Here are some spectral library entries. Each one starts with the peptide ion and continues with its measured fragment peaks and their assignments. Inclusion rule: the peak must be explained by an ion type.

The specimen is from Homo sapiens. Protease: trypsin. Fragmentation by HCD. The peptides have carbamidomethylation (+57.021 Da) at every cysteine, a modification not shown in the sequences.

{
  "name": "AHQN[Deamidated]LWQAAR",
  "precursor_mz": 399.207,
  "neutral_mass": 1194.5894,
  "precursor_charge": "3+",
  "mz_values": [110.073, 115.089, 143.083, 158.095, 159.093, 175.121, 181.111, 209.106, 229.133, 244.095, 246.159, 266.128, 300.171, 315.148, 317.197, 319.155, 320.140, 337.166, 357.182, 427.246, 428.230, 445.257, 452.193, 494.241, 537.285, 547.267, 548.254, 565.280, 631.338, 751.364],
  "intensity_values": [11.6, 3.1, 1.8, 9.3, 100.0, 31.7, 6.8, 45.3, 6.6, 1.9, 15.5, 3.6, 4.6, 1.8, 70.9, 4.0, 4.3, 24.0, 5.9, 8.8, 44.5, 87.5, 17.7, 3.9, 16.4, 4.9, 6.5, 42.2, 23.3, 6.0],
  "assignment": ["imm H", "internal AA-CO", "internal AA", "y1-NH3", "imm W", "y1", "a2", "b2", "y2-NH3", "internal QN[Deamidated]", "y2", "internal HQ", "y3-NH3", "internal WQ", "y3", "b3-H2O", "b3-NH3", "b3", "internal QN[Deamidated]L", "y4-H2O", "y4-NH3", "y4", "b4", "internal HQN[Deamidated]L", "a5", "b5-H2O", "b5-NH3", "b5", "y5", "b6"]
}
Confidence: 0.95

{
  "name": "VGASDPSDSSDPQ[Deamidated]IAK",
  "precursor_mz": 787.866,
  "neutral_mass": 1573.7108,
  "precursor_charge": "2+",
  "mz_values": [101.072, 129.067, 129.103, 130.087, 147.114, 157.098, 159.077, 185.093, 198.088, 203.067, 213.088, 216.099, 218.151, 227.104, 228.135, 256.094, 274.105, 282.110, 287.173, 297.157, 300.121, 315.168, 331.127, 331.236, 340.189, 387.154, 402.201, 411.226, 412.185, 430.195, 557.332, 573.273, 589.213, 672.360, 759.393, 846.427, 961.453, 1018.399, 1048.487, 1127.529, 1145.539, 1260.567, 1347.599],
  "intensity_values": [4.2, 12.4, 11.5, 5.2, 9.7, 51.1, 4.8, 9.8, 2.7, 5.7, 2.8, 9.1, 22.0, 11.5, 30.8, 11.9, 9.8, 3.9, 3.5, 9.3, 11.1, 6.7, 25.2, 12.9, 10.8, 5.8, 5.1, 7.5, 13.1, 21.5, 100.0, 30.1, 32.9, 6.2, 8.3, 18.0, 13.3, 3.8, 21.4, 5.2, 68.4, 6.5, 5.1],
  "assignment": ["internal GA-CO", "internal GA", "a2", "y1-NH3", "y1", "b2", "internal AS", "internal PS", "internal GAS-H2O", "internal SD", "internal DP", "internal GAS", "y2", "internal PQ[Deamidated]", "b3", "internal ASD-H2O", "internal ASD", "internal SDP-H2O", "a4", "b4-H2O", "internal SDP", "b4", "internal GASD", "y3", "internal PQ[Deamidated]I", "internal SDPS", "a5", "internal PQ[Deamidated]IA", "b5-H2O", "b5", "y5", "y11++", "internal PSDSSD", "y6", "y7", "y8", "y9", "b11", "y10", "y11-H2O", "y11", "y12", "y13"]
}
Confidence: 0.99

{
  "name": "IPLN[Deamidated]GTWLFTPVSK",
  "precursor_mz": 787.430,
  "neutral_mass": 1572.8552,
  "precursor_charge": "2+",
  "mz_values": [120.080, 129.101, 130.085, 147.112, 159.091, 183.148, 211.143, 234.143, 326.170, 430.264, 531.305, 678.371, 721.878, 730.889, 765.393, 977.535, 1135.607, 1250.634, 1363.724],
  "intensity_values": [22.1, 53.2, 11.4, 42.2, 20.4, 55.5, 53.6, 22.3, 18.6, 93.6, 17.2, 17.9, 14.5, 100.0, 16.6, 50.6, 18.5, 56.8, 24.3],
  "assignment": ["imm F", "y1-H2O", "y1-NH3", "y1", "imm W", "a2", "b2", "y2", "internal PLN[Deamidated]", "y4", "y5", "y6", "y13-H2O++", "y13++", "b7-H2O", "y8", "y10", "y11", "y12"]
}
Confidence: 0.99